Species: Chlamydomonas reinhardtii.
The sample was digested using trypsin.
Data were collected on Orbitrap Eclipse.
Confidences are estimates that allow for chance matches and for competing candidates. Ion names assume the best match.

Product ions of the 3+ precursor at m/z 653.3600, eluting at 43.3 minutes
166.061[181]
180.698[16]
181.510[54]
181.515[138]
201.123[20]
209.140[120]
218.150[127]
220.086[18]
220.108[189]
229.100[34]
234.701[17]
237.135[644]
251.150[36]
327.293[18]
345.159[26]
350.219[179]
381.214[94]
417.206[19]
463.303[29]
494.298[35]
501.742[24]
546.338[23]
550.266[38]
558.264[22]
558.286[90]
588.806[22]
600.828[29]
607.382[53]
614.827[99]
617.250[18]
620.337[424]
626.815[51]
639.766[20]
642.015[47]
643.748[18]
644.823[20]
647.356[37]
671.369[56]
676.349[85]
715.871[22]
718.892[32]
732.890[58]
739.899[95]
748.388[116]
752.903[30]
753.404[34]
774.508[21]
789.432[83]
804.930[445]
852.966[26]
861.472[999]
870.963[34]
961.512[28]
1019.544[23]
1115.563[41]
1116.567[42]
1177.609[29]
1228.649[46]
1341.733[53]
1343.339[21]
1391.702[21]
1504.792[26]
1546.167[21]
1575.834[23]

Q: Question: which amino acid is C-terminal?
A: K (lysine).

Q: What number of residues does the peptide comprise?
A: Its length is 16 residues.

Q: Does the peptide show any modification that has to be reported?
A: No, none.

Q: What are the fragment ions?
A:
* 218.150 = y_2
* 381.214 = y_3
* 494.298 = y_4
* 607.382 = y_5
* 588.806 = y_10++
* 748.388 = y_12++
* 804.930 = y_13++
* 861.472 = y_14++
* 620.337 = y_15+++
* 237.135 = b_2
* 350.219 = b_3
* 463.303 = b_4
* 676.349 = b_11++
* 732.890 = b_12++
* 789.432 = b_13++
* 870.963 = b_14++
* 201.123 = y_2-NH3
* 852.966 = y_14-NH3++
* 209.140 = a_2
* 647.356 = parent-H2O+++
* 251.150 = internal HL
* 546.338 = internal LLYR

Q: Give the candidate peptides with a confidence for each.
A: VHLLYRPGHYDILYAK
Confidence: secure